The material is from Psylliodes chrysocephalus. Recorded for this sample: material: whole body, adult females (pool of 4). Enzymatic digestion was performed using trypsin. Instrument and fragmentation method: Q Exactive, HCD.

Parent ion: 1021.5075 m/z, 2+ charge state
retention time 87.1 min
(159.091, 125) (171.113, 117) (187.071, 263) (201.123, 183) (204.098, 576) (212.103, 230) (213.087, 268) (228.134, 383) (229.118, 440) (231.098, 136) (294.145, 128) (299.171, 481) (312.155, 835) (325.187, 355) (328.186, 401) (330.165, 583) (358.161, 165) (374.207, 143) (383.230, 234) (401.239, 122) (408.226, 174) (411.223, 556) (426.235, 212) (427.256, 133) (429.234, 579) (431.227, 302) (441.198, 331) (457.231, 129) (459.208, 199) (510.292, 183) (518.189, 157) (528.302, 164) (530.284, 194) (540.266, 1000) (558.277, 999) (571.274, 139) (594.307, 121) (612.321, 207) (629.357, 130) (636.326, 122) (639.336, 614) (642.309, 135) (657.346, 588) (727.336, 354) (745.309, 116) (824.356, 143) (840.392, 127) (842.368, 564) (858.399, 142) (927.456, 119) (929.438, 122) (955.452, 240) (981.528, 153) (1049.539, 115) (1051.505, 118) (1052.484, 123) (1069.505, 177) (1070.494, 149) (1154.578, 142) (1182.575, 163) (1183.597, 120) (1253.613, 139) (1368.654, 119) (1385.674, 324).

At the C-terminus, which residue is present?
Asparagine, N.

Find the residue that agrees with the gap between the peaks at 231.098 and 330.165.
The match is valine (V): gap 99.067, residue mass 99.068.

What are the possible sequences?
ETVVEVPNITWDDIGGLAN - 99%

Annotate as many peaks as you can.
204.10 is y2; 374.21 is y4; 431.23 is y5; 1385.67 is y13; 231.10 is b2; 330.17 is b3; 429.23 is b4; 558.28 is b5; 657.35 is b6; 981.53 is b9; 187.07 is y2-NH3; 299.17 is y3-H2O; 642.31 is y7-NH3; 1368.65 is y13-NH3; 213.09 is b2-H2O; 312.16 is b3-H2O; 411.22 is b4-H2O; 540.27 is b5-H2O; 639.34 is b6-H2O; 401.24 is a4; 530.28 is a5; 171.11 is internal IG; 201.12 is internal TV; 212.10 is internal PN; 228.13 is internal NI; 229.12 is internal VE; 325.19 is internal PNI; 328.19 is internal VVE; 426.24 is internal PNIT; 427.26 is internal VVEV; 518.19 is internal TWDD; 159.09 is W immonium